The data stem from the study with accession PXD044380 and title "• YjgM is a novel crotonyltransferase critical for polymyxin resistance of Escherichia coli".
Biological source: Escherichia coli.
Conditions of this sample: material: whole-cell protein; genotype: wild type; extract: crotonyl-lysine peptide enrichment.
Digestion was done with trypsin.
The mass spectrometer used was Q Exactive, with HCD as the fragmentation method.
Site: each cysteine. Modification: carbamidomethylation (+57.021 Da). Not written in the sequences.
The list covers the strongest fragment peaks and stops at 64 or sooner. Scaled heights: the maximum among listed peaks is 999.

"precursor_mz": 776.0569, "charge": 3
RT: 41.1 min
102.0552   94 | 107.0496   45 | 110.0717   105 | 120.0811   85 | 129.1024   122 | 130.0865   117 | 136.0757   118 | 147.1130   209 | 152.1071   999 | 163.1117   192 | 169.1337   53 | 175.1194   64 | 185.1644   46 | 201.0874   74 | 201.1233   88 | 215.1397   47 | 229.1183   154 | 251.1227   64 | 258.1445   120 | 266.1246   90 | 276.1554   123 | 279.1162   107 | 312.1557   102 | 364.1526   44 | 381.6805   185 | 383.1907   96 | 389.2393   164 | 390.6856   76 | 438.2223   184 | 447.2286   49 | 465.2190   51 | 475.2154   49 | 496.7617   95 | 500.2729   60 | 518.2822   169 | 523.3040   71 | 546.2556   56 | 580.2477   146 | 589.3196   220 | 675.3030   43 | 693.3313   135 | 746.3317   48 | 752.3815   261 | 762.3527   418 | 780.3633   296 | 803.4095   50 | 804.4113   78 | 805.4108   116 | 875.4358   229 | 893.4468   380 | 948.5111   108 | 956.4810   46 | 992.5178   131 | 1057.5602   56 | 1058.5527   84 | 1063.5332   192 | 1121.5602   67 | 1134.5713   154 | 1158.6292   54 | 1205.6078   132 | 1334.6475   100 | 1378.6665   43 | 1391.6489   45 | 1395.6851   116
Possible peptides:
1) HQQADLSLVEAADK[+68.0262]YAELEK (confident, 99%)
PTMs: crotonylation on K14; Precursor error: +0.0 ppm; Cleavages seen: 17 of 19
Fragment annotation:
- b7-H2O, 762.3527
- b8, 893.4468
- b7, 780.3633
- y6, 752.3815
- b8-H2O, 875.4358
- y5, 589.3196
- y1, 147.1130
- y8, 1063.5332
- b7-H2O++, 381.6805
- b8-H2O++, 438.2223
- y4, 518.2822
- y3, 389.2393
- int. DL, 229.1183
- y9, 1134.5713
- b5, 580.2477
- b6, 693.3313
- y10, 1205.6078
- b9, 992.5178
- y2, 276.1554
- y1-H2O, 129.1024
- y2-H2O, 258.1445
- imm. Y, 136.0757
- y1-NH3, 130.0865
- y7, 948.5111
- imm. H, 110.0717
- int. DK[+68.0262], 312.1557
- y11, 1334.6475
- int. ADK[+68.0262], 383.1907
- b9++, 496.7617
- imm. E, 102.0552
- b2, 266.1246
- int. LS, 201.1233
- b7++, 390.6856
- int. EA, 201.0874
- b10, 1121.5602
- y4-H2O, 500.2729
- int. ADK[+68.0262]Y, 546.2556
- b4, 465.2190
- int. DK[+68.0262]Y, 475.2154
- b8++, 447.2286
- int. YAE, 364.1526
- b13, 1378.6665